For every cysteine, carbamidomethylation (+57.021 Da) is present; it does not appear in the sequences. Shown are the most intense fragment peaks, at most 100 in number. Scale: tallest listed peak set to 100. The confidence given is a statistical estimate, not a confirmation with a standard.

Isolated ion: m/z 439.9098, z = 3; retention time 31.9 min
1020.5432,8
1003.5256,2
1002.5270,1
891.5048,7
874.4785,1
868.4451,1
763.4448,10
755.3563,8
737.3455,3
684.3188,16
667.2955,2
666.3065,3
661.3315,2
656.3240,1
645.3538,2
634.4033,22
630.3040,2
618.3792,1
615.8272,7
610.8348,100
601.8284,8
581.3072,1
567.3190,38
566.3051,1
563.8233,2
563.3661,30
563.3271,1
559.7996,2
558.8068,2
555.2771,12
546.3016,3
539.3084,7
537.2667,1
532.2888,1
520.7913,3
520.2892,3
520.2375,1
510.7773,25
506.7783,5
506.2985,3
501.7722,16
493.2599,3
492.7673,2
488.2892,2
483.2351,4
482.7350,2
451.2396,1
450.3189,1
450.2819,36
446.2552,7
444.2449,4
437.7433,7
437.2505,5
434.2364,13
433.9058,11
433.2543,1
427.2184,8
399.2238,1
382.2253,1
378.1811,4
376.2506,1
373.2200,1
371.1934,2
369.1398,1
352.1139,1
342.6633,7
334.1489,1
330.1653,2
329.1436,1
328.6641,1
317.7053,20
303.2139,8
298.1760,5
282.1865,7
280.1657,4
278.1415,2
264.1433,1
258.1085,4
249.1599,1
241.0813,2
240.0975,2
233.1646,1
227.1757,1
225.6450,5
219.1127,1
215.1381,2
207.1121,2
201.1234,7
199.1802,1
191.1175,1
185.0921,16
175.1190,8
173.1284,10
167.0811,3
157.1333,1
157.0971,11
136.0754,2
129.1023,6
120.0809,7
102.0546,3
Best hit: PSIEQEALFKR
Confidence in the match: 99%
Chemical formula: C59H96N16O18
Precursor error: -1.0 ppm
What each peak is: y10++ (610.8348) | y9++ (567.3190) | y3 (450.2819) | y4 (563.3661) | y8++ (510.7773) | y5 (634.4033) | y5++ (317.7053) | b2 (185.0921) | b6 (684.3188) | y8-H2O++ (501.7722) | precursor-NH3+++ (434.2364) | b5 (555.2771) | precursor-H2O+++ (433.9058) | a2 (157.0971) | y6 (763.4448) | SI-CO internal (173.1284) | b7 (755.3563) | b4 (427.2184) | y2 (303.2139) | y1 (175.1190) | y8 (1020.5432) | y10-H2O++ (601.8284) | y7++ (446.2552) | y4++ (282.1865) | Imm-F (120.0809) | y7-NH3++ (437.7433) | y7 (891.5048) | SI internal (201.1234) | y3++ (225.6450) | y7-H2O++ (437.2505) | b3 (298.1760) | b3-H2O (280.1657) | EQ internal (258.1085) | b6-H2O (666.3065) | b2-H2O (167.0811) | b7-H2O (737.3455) | Imm-E (102.0546) | y9-NH3++ (558.8068) | SIE internal (330.1653) | b6-NH3 (667.2955) | y8-NH3 (1003.5256) | EQ-H2O internal (240.0975) | IEQ internal (371.1934) | y8-H2O (1002.5270) | y6-H2O++ (373.2200) | a4 (399.2238) | b8 (868.4451) | y7-NH3 (874.4785) | y3-NH3 (433.2543) | b5-H2O (537.2667) | y6++ (382.2253) | a6 (656.3240) | QEA internal (329.1436)

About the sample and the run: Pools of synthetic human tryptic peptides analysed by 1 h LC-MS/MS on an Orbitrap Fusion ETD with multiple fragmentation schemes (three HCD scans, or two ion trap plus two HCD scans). Recorded for this sample: run type: standard. These are HCD spectra. Origin: chemical peptide synthesis.